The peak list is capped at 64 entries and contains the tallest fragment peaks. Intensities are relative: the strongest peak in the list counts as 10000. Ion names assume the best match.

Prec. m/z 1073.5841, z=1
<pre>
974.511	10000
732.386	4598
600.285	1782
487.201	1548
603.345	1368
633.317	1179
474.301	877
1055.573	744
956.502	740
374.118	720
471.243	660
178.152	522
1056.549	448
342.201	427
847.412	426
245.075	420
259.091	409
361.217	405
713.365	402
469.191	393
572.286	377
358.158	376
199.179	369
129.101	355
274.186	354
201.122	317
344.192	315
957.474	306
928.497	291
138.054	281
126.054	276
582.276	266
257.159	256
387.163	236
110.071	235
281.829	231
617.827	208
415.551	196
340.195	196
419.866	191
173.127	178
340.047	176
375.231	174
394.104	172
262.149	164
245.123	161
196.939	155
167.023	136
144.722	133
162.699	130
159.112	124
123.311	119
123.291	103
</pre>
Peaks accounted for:
  274.186 y2 +RV
  361.217 y3 +S
  474.301 y4 +I
  603.345 y5 +E
  732.386 y6 +E
  847.412 y7 +D
  342.201 b3 +LLD
  471.243 b4 +E
  600.285 b5 +E
  713.365 b6 +I
  956.502 b8 +SR
  582.276 b5-H2O
  199.179 a2
  572.286 a5
  1055.573 prec-H2O
  1056.549 prec-NH3
  358.158 internal LDE
  374.118 internal DEE
  487.201 internal LDEE
Peptide matches:
1. LLDEEISRV 99%
Monoisotopic mass: 1072.5764 Da
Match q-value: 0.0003
Residues the ladder does not order: none

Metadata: No protease digestion was performed before the peptides were measured. Source instrument: Orbitrap Fusion Lumos.